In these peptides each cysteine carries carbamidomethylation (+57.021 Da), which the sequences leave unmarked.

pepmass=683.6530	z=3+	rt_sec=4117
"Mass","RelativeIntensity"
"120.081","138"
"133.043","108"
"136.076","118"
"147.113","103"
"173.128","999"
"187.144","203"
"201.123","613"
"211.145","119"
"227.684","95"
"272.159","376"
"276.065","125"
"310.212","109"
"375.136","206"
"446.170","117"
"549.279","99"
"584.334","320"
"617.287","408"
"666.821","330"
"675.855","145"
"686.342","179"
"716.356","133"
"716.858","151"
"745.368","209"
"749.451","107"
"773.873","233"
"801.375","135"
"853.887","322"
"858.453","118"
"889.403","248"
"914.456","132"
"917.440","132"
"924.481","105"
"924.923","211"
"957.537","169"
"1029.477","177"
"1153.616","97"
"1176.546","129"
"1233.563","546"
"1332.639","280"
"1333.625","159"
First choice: SLAACDVVGFDLDHTLCR
Confidence in the match: near certain, 99%
Modifications: only the fixed ones; Calculated mass: 2047.9455 Da; Precursor mass error: -4.1 ppm; Matched intensity: 73%; From protein: 5'-nucleotidase domain-containing protein 1 (NT5DC1, Q5TFE4); Position in protein: 6-23
Peak assignments: y4 at 549.279 | y5 +H at 686.342 | y6 +D at 801.375 | y7 +L at 914.456 | y8 +D at 1029.477 | y9 +F at 1176.546 | y10 +G at 1233.563 | y10++ at 617.287 | y11 +V at 1332.639 | y11++ at 666.821 | y12++ +V at 716.356 | y13++ +D at 773.873 | y14++ +C at 853.887 | y15++ +A at 889.403 | y16++ +A at 924.923 | b2 +SL at 201.123 | b3 +A at 272.159 | a2 at 173.128 | internal CD at 276.065 | internal CDV at 375.136 | internal ACDV at 446.170 | immonium F at 120.081 | immonium C(cam) at 133.043 | y12++ iso1 at 716.858

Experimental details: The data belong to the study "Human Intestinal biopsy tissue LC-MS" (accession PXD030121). organism=Homo sapiens. Digested with trypsin. Fragment spectra were generated by HCD and measured on Orbitrap Exploris 480.